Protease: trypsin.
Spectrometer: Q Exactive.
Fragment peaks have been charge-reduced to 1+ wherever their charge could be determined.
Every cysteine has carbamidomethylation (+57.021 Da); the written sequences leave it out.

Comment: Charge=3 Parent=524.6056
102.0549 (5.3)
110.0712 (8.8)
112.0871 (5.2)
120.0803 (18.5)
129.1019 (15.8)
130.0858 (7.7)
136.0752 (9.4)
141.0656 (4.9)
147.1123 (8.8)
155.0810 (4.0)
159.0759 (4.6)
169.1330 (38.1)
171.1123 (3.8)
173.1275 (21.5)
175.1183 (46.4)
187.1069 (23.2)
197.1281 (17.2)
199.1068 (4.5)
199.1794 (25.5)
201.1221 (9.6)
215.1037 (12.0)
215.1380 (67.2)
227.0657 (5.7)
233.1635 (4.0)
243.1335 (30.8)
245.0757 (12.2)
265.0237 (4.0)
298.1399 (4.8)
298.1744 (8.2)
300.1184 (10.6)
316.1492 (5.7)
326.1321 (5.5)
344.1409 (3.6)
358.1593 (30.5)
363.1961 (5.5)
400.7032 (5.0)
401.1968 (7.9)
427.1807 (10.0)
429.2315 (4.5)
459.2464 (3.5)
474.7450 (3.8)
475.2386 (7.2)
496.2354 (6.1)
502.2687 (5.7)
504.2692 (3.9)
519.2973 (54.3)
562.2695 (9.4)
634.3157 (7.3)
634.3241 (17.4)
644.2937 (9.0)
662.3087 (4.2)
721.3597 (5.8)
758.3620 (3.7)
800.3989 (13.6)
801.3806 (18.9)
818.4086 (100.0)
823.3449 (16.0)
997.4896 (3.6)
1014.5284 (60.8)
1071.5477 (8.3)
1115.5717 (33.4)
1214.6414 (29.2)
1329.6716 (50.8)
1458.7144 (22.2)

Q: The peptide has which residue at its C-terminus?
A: R = arginine.

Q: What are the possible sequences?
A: IEDVTPVPSDSTRR, 0.99

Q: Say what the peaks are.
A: E immonium at 102.0549, R-NH3 immonium at 112.0871, internal PV-CO at 169.1330, internal TP-CO at 171.1123, internal VT-CO at 173.1275, y_1 at 175.1183, internal DV-CO at 187.1069, internal PV at 197.1281, internal TP at 199.1068, internal VT at 201.1221, internal DV at 215.1037, a_2 at 215.1380, internal ED-H2O at 227.0657, b_2 at 243.1335, internal ED at 245.0757, internal DVT-H2O at 298.1399, internal VTP at 298.1744, internal PSD at 300.1184, internal DVT at 316.1492, b_3 at 358.1593, y_7-H2O²⁺ at 400.7032, y_7-NH3²⁺ at 401.1968, y_8²⁺ at 459.2464, internal PVPSD at 496.2354, y_4-NH3 at 502.2687, y_4 at 519.2973, y_5 at 634.3241, internal PSDSTR at 644.2937, y_6 at 721.3597, y_7-H2O at 800.3989, y_7-NH3 at 801.3806, y_7 at 818.4086, y_9 at 1014.5284, y_10 at 1115.5717, y_11 at 1214.6414, y_12 at 1329.6716, y_13 at 1458.7144

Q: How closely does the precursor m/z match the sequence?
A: The error is -0.1 ppm relative to the theoretical m/z of 524.6056.

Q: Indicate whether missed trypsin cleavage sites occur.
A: Missed after R13; count 1.